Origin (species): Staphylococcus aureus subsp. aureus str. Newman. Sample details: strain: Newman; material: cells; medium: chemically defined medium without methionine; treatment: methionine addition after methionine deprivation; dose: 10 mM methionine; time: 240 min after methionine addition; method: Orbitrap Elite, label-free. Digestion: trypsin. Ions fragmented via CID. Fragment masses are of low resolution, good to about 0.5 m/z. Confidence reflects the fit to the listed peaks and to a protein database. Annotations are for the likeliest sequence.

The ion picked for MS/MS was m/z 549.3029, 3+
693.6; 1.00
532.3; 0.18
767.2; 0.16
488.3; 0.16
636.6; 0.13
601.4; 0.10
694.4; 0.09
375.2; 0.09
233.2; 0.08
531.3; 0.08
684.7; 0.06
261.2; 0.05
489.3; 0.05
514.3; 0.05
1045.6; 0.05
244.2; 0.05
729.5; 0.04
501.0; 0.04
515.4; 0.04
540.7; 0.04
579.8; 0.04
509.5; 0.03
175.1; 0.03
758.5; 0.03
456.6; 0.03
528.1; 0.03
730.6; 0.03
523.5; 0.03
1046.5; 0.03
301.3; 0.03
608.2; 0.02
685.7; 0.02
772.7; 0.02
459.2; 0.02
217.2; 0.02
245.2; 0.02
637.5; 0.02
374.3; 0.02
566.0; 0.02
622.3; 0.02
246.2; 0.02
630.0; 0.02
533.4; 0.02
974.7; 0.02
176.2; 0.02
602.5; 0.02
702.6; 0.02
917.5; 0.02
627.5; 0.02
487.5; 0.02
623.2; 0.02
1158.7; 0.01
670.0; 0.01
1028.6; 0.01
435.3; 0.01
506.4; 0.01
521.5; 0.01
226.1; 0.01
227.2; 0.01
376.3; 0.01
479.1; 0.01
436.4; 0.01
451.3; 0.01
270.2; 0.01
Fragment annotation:
y2	244.2
y4	488.3
y5	601.4
y5++	301.3
y7	729.5
y13++	693.6
y14++	767.2
b2	261.2
b8	917.5
b10	1045.6
b10++	523.5
b11++	579.8
b10-H2O++	514.3
a2	233.2
y3 or b3	375.2
y12++ or b12++	636.6
y4 M+1	489.3
y5 M+1	602.5
b10 M+1	1046.5
Proposed sequence: LFNGLKDEGAILMPK
ID confidence: very high, 99%
Other possibilities: none close
Monoisotopic mass: 1644.8909 Da
Cleavages seen: 6 of 14
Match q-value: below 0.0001
Observed mass: 1644.887 Da
Stretches of unproven order: N3-E8, G9-A10, L12-M13, P14-K15